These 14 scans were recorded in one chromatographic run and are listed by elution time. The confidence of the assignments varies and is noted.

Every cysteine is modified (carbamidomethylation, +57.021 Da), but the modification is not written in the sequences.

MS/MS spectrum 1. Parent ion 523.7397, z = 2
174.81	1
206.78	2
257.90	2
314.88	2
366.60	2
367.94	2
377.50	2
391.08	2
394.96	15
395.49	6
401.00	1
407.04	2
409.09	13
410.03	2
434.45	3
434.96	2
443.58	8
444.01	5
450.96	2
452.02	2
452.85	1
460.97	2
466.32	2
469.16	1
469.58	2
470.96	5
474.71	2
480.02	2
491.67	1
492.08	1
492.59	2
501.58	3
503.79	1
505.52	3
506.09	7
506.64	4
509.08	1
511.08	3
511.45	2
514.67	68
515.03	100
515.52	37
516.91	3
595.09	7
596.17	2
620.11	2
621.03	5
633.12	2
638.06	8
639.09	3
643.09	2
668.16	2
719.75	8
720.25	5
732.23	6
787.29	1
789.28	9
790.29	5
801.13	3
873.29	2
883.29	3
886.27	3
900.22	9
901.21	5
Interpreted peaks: no ion series assigned
ID: not identified

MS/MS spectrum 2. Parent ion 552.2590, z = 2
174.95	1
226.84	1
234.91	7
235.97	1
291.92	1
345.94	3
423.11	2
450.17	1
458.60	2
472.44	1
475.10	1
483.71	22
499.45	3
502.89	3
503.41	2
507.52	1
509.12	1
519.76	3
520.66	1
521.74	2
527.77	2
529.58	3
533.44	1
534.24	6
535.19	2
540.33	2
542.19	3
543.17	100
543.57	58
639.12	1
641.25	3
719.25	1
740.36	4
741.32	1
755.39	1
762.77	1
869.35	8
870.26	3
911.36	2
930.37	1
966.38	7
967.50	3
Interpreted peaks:
483.71  y8(2+)
543.17  precursor-H2O(2+)
641.25  y5
740.36  y6
741.32  y6 13C
869.35  y7
870.26  y7 13C
966.38  y8
967.50  y8 13C
ID: HPEVTYSDR, strong, 90%
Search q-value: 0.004

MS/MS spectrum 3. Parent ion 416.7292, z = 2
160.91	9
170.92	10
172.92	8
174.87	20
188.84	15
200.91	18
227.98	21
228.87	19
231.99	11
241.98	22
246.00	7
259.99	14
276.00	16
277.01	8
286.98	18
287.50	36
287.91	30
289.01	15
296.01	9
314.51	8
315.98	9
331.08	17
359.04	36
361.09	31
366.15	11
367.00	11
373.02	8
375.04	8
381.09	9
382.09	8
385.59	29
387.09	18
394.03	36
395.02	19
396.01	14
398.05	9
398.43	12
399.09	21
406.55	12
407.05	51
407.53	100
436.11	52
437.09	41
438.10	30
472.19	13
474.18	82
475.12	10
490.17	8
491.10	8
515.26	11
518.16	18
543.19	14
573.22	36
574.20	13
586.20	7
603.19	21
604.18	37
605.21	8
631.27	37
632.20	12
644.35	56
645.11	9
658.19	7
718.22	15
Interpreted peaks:
160.91  a2
170.92  b2-H2O
231.99  a3 or y2
241.98  b3-H2O
259.99  b3
359.04  b4
361.09  y3
366.15  y7(2+)
407.53  precursor-H2O(2+)
472.19  b5
474.18  y4
475.12  y4 13C
573.22  y5
574.20  y5 13C
644.35  y6
658.19  b7
ID: TSAVLEGR, strong, 95%
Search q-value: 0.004

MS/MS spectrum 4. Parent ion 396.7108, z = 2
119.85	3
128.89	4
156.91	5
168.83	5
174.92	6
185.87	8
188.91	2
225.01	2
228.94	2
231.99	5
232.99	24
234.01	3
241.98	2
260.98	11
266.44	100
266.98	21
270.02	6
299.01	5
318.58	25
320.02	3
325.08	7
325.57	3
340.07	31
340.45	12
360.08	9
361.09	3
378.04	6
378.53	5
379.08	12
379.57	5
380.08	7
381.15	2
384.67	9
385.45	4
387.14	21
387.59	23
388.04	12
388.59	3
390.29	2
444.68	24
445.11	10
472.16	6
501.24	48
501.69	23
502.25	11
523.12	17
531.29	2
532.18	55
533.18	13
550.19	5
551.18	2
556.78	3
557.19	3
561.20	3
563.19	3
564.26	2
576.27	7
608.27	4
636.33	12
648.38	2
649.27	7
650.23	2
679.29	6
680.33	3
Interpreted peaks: no ion series assigned
ID: no peptide assigned

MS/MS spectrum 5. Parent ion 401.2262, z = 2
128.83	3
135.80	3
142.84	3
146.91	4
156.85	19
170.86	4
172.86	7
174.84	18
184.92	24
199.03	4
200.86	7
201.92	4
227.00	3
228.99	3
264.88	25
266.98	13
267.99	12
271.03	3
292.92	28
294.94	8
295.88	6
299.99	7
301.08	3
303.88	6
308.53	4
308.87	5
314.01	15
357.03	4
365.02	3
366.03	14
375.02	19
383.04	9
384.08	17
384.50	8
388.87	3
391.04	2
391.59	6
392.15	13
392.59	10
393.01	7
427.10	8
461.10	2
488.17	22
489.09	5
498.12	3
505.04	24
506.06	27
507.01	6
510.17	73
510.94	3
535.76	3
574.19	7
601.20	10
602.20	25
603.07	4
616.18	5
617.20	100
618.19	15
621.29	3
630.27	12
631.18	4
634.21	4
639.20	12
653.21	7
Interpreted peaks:
174.84  y1
184.92  b2
314.01  b3
375.02  y3
392.15  precursor-H2O(2+)
427.10  b4
488.17  y4
489.09  y4 13C
498.12  b5
617.20  y5
618.19  y5 13C
ID: AIEIAER, moderate, 80%

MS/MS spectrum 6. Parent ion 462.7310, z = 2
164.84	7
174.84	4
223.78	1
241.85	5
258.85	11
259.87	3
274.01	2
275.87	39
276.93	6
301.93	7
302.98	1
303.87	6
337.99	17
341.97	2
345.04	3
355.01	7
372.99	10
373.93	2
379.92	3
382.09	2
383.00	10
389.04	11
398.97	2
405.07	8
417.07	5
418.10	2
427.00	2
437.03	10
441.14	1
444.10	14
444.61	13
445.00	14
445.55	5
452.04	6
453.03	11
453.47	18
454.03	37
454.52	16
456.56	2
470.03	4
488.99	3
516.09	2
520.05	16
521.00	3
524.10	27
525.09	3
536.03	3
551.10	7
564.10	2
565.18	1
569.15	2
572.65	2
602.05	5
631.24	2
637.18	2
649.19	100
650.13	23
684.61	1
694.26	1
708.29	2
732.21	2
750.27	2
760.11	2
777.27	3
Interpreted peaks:
174.84  y1
258.85  b2-NH3 or y2-NH3
275.87  b2 or y2
389.04  y3
405.07  b3
454.03  precursor-H2O(2+)
520.05  y4
521.00  y4 13C
536.03  b4
649.19  y5
650.13  y5 13C
732.21  b6-H2O
760.11  y6-NH3
777.27  y6
ID: FQEMITR, weak, 55%

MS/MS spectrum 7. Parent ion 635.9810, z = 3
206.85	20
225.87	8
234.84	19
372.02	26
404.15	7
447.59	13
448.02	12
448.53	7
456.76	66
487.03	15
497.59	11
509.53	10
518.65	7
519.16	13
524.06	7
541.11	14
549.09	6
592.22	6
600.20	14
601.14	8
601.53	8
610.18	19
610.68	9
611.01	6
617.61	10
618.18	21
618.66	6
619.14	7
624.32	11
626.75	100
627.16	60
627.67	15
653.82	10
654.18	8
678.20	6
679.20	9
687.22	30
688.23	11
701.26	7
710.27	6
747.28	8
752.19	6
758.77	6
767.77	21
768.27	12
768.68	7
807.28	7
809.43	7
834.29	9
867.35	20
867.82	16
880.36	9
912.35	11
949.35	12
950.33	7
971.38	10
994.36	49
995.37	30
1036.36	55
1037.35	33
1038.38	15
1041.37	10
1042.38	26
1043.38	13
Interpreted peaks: no ion series assigned
ID: no confident match

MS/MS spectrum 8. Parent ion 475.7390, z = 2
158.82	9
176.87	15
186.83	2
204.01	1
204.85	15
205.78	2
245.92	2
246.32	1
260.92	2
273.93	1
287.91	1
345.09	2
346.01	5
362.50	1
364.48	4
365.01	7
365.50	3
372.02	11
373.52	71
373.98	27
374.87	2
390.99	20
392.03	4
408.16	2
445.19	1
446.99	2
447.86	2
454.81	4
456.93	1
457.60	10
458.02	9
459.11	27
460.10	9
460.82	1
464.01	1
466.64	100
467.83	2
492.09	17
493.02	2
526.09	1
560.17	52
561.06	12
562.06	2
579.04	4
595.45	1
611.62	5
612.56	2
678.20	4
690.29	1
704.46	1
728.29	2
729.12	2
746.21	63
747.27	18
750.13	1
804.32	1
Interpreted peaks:
158.82  imm W
176.87  a2
204.85  b2
260.92  y3
373.52  y7(2+)
373.98  y4
374.87  y4 13C
390.99  b4
392.03  b4 13C
466.64  precursor-H2O(2+)
560.17  y5
561.06  y5 13C
746.21  y7
ID: GM[Oxidation]VSWIGGK, weak, 40%

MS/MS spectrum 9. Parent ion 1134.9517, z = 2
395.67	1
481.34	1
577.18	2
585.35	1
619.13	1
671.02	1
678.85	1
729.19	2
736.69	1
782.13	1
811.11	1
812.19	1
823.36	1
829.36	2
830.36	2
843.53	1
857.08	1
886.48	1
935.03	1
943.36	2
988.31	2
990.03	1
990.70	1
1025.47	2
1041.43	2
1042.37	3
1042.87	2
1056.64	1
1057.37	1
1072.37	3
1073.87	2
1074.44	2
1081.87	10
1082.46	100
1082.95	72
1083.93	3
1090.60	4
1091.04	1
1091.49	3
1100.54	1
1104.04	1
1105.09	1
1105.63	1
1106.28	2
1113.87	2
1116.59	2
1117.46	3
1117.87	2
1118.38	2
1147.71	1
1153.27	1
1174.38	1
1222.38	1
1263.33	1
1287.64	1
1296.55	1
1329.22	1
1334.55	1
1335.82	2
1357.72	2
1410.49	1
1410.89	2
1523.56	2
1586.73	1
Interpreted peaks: no ion series assigned
ID: no confident match

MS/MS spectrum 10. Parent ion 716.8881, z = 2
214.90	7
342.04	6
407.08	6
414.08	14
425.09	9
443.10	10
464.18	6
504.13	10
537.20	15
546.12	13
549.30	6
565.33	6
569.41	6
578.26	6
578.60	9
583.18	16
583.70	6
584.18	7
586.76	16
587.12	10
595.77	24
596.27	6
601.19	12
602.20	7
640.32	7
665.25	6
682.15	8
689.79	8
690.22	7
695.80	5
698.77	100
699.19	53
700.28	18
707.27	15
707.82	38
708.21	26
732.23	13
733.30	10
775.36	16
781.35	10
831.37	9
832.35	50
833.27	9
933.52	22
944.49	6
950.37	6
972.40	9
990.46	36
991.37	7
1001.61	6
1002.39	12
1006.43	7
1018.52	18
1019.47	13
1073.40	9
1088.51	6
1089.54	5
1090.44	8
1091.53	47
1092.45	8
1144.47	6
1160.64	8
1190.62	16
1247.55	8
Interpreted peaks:
342.04  b3
425.09  b4-H2O
443.10  b4
537.20  y11-H2O(2+)
549.30  y5
583.18  b6-H2O
586.76  y12-H2O(2+)
595.77  y12(2+)
601.19  b6
640.32  b7-H2O
707.82  precursor-H2O(2+)
775.36  y7
832.35  y8
833.27  y8 13C
933.52  y9
972.40  y10-H2O
990.46  y10
991.37  y10 13C
1091.53  y11
1092.45  y11 13C
1144.47  b11
1190.62  y12
ID: EIVTGTGPEFIAAK, very strong, 99%
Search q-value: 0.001

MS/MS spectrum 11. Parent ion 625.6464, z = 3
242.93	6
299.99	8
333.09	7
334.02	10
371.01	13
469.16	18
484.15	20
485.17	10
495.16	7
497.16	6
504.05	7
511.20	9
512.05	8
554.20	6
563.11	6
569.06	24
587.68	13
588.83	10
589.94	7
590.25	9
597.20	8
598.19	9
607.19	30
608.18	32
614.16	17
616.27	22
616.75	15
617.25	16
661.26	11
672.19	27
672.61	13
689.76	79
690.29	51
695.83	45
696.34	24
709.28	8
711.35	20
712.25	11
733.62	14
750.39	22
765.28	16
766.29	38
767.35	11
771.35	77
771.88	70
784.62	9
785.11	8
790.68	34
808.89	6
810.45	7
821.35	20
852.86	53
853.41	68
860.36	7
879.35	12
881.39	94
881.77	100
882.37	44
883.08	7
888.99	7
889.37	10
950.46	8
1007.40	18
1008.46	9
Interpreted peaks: no ion series assigned
ID: no confident match

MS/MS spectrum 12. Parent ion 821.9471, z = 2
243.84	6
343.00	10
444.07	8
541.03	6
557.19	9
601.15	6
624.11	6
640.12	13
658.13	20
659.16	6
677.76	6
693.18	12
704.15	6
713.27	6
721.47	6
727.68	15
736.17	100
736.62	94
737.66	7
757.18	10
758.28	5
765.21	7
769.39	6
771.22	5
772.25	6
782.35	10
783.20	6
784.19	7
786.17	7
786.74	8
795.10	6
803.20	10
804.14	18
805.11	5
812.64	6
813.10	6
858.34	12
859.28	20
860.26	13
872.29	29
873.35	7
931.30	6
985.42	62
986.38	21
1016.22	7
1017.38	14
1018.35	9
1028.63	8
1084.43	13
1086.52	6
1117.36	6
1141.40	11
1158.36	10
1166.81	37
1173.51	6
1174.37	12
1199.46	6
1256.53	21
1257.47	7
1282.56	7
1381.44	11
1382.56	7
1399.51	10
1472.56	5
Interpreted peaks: no ion series assigned
ID: none found

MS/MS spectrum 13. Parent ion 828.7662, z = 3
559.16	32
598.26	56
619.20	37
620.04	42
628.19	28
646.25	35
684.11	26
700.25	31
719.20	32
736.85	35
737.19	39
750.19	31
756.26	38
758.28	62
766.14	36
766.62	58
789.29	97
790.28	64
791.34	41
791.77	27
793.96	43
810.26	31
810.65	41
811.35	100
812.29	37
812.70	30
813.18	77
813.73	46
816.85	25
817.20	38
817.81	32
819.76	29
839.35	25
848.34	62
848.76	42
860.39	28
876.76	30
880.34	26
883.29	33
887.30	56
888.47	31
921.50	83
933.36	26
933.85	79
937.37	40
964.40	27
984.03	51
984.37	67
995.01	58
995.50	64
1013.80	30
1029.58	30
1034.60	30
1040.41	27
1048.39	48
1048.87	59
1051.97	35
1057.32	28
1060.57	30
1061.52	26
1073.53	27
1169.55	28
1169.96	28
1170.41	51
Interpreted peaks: no ion series assigned
ID: unidentified

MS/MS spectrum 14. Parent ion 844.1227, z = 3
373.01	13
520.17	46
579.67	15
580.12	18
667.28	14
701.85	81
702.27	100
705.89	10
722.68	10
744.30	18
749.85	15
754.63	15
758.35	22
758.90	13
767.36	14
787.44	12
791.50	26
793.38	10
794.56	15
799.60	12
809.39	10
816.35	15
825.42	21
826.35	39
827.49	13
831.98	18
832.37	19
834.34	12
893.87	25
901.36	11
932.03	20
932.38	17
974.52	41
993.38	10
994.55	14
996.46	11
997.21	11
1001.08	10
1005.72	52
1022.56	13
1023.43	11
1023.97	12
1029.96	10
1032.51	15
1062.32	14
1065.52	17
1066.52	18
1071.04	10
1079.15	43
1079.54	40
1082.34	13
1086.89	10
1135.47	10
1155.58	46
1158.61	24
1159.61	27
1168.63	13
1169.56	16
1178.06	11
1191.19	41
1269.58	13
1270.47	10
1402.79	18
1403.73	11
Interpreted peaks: no ion series assigned
ID: no reliable match

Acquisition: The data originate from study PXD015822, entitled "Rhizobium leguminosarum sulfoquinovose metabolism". The sample comes from Rhizobium cf. leguminosarum. Experimental condition: material: whole cell lysate; treatment: sulfoquinovose. Proteins were subjected to digestion with trypsin. Instrument: LTQ Orbitrap Elite; fragmentation: CID. MS2 resolution: low (0.5 m/z tolerance).